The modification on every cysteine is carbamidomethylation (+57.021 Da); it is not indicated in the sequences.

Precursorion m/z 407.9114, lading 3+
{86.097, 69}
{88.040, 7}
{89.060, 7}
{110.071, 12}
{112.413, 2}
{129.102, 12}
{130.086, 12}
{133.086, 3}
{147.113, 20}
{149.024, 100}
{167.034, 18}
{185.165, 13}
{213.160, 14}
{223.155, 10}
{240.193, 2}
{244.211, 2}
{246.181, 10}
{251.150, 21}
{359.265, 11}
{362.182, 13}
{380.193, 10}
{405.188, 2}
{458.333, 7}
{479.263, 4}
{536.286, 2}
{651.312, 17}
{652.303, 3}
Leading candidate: HLEVGDIVLVK
ID confidence: 0.99
Also possible: none close
Share of listed intensity explained: 65%
Protein: Lysine--tRNA ligase (lysS, P56126)
Protein positions: 104-114
Matched peaks: 86.097 imm(L/I), 88.040 imm(D), 110.071 imm(H), 129.102 y1-18, 130.086 y1-17, 147.113 y1, 185.165 IV-28 internal, 213.160 IV internal, 223.155 a2, 246.181 y2, 251.150 b2, 359.265 y3, 362.182 b3-18, 380.193 b3, 458.333 y4, 479.263 b4, 536.286 b5, 651.312 b6

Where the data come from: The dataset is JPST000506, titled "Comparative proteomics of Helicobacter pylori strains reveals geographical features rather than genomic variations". Sample conditions: organism: Helicobacter pylori. Peptides were produced with trypsin as the protease.